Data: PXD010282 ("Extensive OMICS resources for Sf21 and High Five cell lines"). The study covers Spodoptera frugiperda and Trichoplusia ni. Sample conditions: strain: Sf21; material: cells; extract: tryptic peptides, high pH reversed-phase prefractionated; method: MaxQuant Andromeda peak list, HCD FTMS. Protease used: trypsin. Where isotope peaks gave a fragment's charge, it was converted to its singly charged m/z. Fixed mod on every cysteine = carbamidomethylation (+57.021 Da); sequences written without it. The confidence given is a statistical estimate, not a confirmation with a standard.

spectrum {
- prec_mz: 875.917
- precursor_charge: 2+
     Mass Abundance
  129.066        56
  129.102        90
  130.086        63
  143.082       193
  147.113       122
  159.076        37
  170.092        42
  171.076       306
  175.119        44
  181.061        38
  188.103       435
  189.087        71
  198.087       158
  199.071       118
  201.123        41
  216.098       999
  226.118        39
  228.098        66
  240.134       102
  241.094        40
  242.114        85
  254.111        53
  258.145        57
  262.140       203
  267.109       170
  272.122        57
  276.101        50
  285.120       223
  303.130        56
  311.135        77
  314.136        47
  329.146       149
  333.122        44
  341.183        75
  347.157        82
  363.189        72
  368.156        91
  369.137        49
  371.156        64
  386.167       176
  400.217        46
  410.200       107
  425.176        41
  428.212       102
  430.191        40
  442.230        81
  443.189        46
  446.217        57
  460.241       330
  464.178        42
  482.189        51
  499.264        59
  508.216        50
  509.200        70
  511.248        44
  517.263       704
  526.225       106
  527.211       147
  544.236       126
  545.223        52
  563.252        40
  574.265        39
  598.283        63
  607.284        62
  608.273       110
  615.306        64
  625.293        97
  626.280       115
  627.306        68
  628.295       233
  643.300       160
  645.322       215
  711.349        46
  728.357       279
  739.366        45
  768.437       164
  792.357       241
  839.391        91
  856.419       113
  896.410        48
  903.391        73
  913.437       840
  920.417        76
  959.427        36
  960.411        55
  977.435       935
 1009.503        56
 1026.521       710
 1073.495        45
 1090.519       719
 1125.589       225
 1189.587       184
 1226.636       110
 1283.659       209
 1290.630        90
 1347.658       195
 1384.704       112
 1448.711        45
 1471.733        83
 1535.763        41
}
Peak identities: y1 147.113, y2 262.140, y3 363.189, y4 460.241, y5 517.263, y6 645.322, y7 792.357, y8 920.417, y9 977.435, y10 1090.519, y11 1189.587, y12 1290.630, y13 1347.658, y14 1448.711, b2 216.098, b3 303.130, y1-H2O 129.102, y1-NH3 130.086, y4-H2O 442.230, y6-H2O 627.306, y6-NH3 628.295, y7-CH4SO 728.357, y8-CH4SO 856.419, y8-NH3 903.391, y9-CH4SO 913.437, y9-H2O 959.427, y9-NH3 960.411, y10-CH4SO 1026.521, y10-NH3 1073.495, y11-CH4SO 1125.589, y12-CH4SO 1226.636, y13-CH4SO 1283.659, y14-CH4SO 1384.704, y15-CH4SO 1471.733, b2-H2O 198.087, b2-NH3 199.071, b3-H2O 285.120, b4-H2O 386.167, b5-H2O 443.189, b6-H2O 544.236, b6-NH3 545.223, b7-H2O 643.300, a2 188.103, int(TG) 159.076, int(TS-H2O) 171.076, int(TS) 189.087, int(TV) 201.123, int(GTV-H2O) 240.134, int(GTV) 258.145, int(QM(+15.99)) 276.101, int(PTD) 314.136, int(GQM(+15.99)) 333.122, int(TSTG) 347.157, int(GPTD) 371.156
Match: NTSTGTVLGQM(+15.99)QGPTDK
Chance of being right: 99%
Share of listed intensity explained: 77%; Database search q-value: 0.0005; From protein: Acylphosphatase (LOC118276276, A0A2H1V3B6); Protein's organism: Spodoptera frugiperda; Neutral mass: 1749.819 Da; Stretches of unproven order: N1-T2